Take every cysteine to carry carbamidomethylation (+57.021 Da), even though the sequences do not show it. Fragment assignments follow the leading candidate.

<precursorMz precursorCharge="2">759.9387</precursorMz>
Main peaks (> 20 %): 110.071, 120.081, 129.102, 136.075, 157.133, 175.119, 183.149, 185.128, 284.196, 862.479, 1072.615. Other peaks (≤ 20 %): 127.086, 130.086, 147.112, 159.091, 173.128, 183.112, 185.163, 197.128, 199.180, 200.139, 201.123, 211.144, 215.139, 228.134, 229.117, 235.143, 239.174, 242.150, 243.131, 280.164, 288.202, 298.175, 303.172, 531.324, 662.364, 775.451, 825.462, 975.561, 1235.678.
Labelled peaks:
  175.119 y1 +R
  288.202 y2 +I
  531.324 y5 +GVS
  662.364 y6 +M
  775.451 y7 +L
  862.479 y8 +S
  975.561 y9 +L
  1072.615 y10 +P
  1235.678 y11 +Y
  185.128 b2 +LA
  284.196 b3 +V
  157.133 a2
  173.128 int. LS-CO
  183.112 int. LS-H2O
  183.149 int. PL-CO
  201.123 int. LS
  211.144 int. PL
  280.164 int. PLS-H2O
  298.175 int. PLS
  136.075 immonium Y
Putative peptide: LAVYPLSLMGVSIR
Est. probability: 0.99
PTMs: none
Elemental formula: C70H119N17O18S
Precursor error: -0.7 ppm
Intensity explained: 68%
Cleavages seen: 10 of 13
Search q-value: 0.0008
Stretches of unproven order: L1-A2, G10-S12

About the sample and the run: Protein digestion was performed with trypsin. The technique used to fragment the peptides was HCD.